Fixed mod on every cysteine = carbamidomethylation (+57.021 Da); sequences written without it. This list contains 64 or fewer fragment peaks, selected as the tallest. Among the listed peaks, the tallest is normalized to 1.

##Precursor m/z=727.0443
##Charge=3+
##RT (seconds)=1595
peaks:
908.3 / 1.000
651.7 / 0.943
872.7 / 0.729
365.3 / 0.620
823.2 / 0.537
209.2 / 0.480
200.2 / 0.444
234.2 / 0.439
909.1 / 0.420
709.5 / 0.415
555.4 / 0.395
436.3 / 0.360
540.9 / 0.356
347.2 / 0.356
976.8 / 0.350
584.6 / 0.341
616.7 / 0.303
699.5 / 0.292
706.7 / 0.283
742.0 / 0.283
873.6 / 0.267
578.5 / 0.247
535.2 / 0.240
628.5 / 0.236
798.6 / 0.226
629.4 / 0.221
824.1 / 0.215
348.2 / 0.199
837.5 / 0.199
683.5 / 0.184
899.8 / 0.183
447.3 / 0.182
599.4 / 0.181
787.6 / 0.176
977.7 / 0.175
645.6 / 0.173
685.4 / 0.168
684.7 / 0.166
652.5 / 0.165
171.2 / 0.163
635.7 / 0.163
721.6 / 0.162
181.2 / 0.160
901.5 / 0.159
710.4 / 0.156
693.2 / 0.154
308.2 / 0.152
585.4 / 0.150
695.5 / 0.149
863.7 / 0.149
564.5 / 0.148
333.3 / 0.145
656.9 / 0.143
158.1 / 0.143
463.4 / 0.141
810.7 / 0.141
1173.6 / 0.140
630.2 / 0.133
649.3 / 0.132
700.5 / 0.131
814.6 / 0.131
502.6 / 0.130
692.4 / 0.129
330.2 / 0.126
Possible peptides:
#1 NLHAVASNDTYRPGVHNVSK: 99%
Chemical formula: C93H147N31O30
Monoisotopic mass: 2178.0930 Da
Explained intensity: 44%
Cleavages seen: 11 of 19
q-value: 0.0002
Neutral mass: 2178.111 Da
Order not shown by the fragments: N1-L2, S7-R12, P13-G14, S19-K20
Labelled peaks:
200.2 a2
234.2 y2
333.3 y3
347.2 b7++ or b3-H2O
365.3 b3
436.3 b4
447.3 y4
535.2 b5
616.7 b17+++
651.7 y18+++
683.5 y6
787.6 y14++
798.6 b15++
823.2 y15++
837.5 y8
872.7 y16++
908.3 y17++
976.8 y18++

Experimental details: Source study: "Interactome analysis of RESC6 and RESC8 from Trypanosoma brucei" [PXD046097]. The specimen is from Trypanosoma brucei. Experimental condition: strain: procyclic form 29-13; material: mitochondrial extract; extract: streptavidin pulldown of biotinylated proteins; genotype: RESC8-TurboID, RESC14 RNAi. Digestion enzyme: trypsin. Mass spectrometer: Orbitrap Fusion Lumos. Fragmentation method: HCD. Low-resolution MS/MS; allow 0.5 m/z on fragment masses.